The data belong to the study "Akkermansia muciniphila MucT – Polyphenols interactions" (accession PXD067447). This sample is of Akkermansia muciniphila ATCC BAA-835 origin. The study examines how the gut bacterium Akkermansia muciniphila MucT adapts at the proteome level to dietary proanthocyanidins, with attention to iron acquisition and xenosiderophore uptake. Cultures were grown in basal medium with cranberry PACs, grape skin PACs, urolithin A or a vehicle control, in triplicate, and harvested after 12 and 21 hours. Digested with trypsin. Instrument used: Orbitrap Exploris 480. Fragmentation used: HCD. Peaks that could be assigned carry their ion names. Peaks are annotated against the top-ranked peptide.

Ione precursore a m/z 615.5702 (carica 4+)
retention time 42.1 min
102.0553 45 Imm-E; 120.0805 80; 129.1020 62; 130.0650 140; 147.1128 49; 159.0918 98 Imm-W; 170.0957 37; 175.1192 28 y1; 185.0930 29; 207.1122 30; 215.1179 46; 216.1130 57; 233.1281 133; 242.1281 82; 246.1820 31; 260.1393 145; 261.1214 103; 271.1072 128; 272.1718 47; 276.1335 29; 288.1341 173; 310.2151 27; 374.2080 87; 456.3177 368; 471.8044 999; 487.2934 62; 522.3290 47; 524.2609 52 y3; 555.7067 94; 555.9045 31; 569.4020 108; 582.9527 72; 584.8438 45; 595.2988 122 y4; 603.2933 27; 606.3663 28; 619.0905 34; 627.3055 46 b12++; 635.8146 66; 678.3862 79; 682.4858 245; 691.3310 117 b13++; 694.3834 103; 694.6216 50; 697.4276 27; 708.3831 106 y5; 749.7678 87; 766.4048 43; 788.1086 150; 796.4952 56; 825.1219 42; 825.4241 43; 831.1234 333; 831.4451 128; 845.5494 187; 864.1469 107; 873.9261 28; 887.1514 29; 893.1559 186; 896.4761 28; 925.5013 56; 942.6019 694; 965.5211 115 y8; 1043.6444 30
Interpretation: GEDGKMHLLTGNQIGSLLAWYR
Estimated confidence: good
Modifications: none; Molecular formula: C109H171N31O32S; Calculated mass: 2458.2427 Da; From protein: Phosphoglucomutase/phosphomannomutase alpha/beta/alpha domain I (Amuc_0155, B2ULV5); Taxon: Akkermansia muciniphila; Order not shown by the fragments: G1-N12, G15-L17, W20-Y21
Apparently also in the isolation window: WTPYLIPLVK/2 at m/z 615.37, with 147.1128 = y1, 246.1820 = y2, 288.1341 = b2, 456.3177 = y4, 569.4020 = y5, 682.4858 = y6, 845.5494 = y7, 942.6019 = y8, 1043.6444 = y9